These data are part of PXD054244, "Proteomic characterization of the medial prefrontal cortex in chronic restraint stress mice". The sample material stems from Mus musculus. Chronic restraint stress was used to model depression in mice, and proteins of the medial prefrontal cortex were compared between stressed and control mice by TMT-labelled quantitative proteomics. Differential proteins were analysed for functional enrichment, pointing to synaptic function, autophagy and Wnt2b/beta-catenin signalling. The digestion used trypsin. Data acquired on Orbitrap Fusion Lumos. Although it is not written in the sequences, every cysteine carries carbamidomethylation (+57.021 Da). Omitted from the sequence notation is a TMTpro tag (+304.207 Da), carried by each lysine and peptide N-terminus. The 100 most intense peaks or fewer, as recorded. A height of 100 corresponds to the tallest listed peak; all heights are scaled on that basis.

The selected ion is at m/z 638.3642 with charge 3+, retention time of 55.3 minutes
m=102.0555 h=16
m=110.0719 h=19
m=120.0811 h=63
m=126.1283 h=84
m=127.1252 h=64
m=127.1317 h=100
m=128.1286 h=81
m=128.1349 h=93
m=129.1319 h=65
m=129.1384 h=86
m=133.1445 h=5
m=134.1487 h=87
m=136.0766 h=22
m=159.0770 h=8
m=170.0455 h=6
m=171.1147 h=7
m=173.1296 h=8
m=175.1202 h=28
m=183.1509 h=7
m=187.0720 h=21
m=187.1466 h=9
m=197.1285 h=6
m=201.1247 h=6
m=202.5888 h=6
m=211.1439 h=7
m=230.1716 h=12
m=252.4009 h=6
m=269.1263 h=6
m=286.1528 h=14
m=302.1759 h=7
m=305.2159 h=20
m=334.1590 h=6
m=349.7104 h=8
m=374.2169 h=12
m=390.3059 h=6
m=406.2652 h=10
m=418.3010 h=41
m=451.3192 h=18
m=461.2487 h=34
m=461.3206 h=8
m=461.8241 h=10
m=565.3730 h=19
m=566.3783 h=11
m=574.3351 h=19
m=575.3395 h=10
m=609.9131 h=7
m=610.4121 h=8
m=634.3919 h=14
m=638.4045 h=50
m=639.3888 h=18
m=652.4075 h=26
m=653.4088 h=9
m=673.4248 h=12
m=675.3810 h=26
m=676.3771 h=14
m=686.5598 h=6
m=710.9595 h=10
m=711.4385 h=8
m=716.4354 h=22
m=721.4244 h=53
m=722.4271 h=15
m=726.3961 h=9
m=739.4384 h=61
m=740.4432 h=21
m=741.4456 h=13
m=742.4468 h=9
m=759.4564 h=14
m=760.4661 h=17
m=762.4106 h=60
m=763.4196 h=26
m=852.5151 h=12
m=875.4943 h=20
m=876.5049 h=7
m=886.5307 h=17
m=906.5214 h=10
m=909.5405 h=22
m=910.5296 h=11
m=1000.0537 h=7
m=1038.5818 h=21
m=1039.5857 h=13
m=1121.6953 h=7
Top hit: LFSSLGELSTISAQR
Confidence: 99%
Next best: -
Modifications: only the fixed ones
Formula: C78[13C]7H142N20[15N]2O27
Calculated monoisotopic mass: 1912.0590 Da
Precursor mass error: +6.1 ppm
Explained intensity: 78%
Backbone bonds with an ion: 13 of 14
From protein: SH3 and multiple ankyrin repeat domains protein 3 (Shank3, Q4ACU6)
Stretches of unproven order: A13-Q14
Annotation: 175.1202 is y1, 374.2169 is y3, 461.2487 is y4, 574.3351 is y5, 675.3810 is y6, 762.4106 is y7, 875.4943 is y8, 418.3010 is b1, 565.3730 is b2, 652.4075 is b3, 739.4384 is b4, 852.5151 is b5, 909.5405 is b6, 1038.5818 is b7, 286.1528 is y2-NH3, 634.3919 is b3-H2O, 721.4244 is b4-H2O, 390.3059 is a1, 711.4385 is a4, 159.0770 is int SA, 171.1147 is int LG, 173.1296 is int SL-CO, 187.0720 is int GE, 201.1247 is int SL, 102.0555 is E immonium, 120.0811 is F immonium, 305.2159 is whole tag, 126.1283 is tag reporter, 127.1252 is tag reporter, 127.1317 is tag reporter, 128.1286 is tag reporter, 128.1349 is tag reporter, 129.1319 is tag reporter, 129.1384 is tag reporter, 133.1445 is tag reporter, 134.1487 is tag reporter, 566.3783 is b2 iso1, 575.3395 is y5 iso1, 653.4088 is b3 iso1, 722.4271 is b4-H2O iso1, 740.4432 is b4 iso1, 741.4456 is b4 iso2, 742.4468 is b4 iso3, 763.4196 is y7 iso1, 876.5049 is y8 iso1, 1039.5857 is b7 iso1